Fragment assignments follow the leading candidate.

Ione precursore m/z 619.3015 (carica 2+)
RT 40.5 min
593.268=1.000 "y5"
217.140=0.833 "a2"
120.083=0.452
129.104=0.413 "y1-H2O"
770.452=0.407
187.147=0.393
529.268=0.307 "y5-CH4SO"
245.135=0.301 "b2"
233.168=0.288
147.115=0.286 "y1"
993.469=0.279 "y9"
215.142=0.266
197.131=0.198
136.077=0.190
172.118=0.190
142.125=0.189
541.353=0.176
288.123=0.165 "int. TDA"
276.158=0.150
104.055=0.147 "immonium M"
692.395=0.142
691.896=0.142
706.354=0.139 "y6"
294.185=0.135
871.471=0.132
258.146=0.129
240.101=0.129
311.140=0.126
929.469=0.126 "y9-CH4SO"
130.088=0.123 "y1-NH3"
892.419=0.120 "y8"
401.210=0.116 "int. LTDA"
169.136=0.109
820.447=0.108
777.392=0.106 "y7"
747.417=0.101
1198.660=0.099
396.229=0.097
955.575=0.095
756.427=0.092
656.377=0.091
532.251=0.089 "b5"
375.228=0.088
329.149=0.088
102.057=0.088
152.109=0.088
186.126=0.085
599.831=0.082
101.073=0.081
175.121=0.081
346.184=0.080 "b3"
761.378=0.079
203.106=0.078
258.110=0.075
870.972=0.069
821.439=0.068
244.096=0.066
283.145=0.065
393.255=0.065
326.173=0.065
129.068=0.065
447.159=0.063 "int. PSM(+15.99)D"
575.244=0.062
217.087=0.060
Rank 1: MLTDAIPSM(+15.99)DK - 99%
Precursor error: +12.5 ppm; Intensity explained: 43%; Backbone bonds with an ion: 6 of 10; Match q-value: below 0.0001

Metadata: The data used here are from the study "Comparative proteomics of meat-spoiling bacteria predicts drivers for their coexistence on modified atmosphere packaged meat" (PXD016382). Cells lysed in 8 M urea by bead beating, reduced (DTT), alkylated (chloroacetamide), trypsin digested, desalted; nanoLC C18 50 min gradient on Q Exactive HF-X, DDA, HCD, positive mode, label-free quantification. Recorded for this sample: material: bacterial cells; medium: meat simulation medium; time: exponential growth phase. The proteins were cleaved with trypsin. Fragmentation by HCD; spectra measured on Q Exactive HF-X.